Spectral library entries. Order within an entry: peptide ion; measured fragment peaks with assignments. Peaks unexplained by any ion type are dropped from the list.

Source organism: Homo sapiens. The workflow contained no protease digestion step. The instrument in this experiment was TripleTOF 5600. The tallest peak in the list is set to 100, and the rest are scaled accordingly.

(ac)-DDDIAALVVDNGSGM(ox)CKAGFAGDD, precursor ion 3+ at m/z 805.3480
231.064 | 56 y2-H2O
249.068 | 12 y2
256.167 | 42 internal IAA
273.071 | 40 b2
306.091 | 28 y3
377.133 | 22 y4
388.104 | 54 b3
473.190 | 26 a4
501.181 | 100 b4
572.222 | 98 b5
643.254 | 31 b6
855.407 | 14 b8
883.366 | 31 y9
1087.418 | 21 y11
1110.455 | 13 y12-CH4SO
1174.437 | 14 y12
1443.519 | 14 y15-NH3
1460.527 | 16 y15
1495.609 | 12 y16-CH4SO
Chance of being right: 0.99

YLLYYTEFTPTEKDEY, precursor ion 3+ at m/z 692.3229
120.080 | 22 imm F
136.074 | 28 imm Y
182.082 | 6 y1
249.160 | 53 a2
277.155 | 54 b2
390.235 | 20 b3
441.196 | 24 y7²⁺
554.241 | 12 y4
700.312 | 16 internal PTEKDE
784.344 | 17 y6
799.403 | 8 b6-H2O
817.413 | 5 b6
863.390 | 15 y7-H2O
881.387 | 100 y7
928.447 | 9 b7-H2O
946.453 | 9 b7
982.435 | 7 y8
1093.541 | 7 b8
1129.511 | 6 y9
1341.607 | 8 y11-H2O
1667.734 | 10 y13-H2O
Chance of being right: 0.99

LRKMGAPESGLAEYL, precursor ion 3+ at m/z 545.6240
132.102 | 12 y1
136.077 | 26 imm Y
295.166 | 36 y2
314.136 | 7 internal PES
514.269 | 7 b10²⁺
606.332 | 21 b12²⁺
657.380 | 7 b6
670.856 | 100 b13²⁺
752.387 | 56 y7
952.493 | 3 b9-H2O
1027.528 | 14 b10
1140.599 | 19 b11
1322.691 | 6 b13-H2O
1340.698 | 14 b13
Chance of being right: 0.99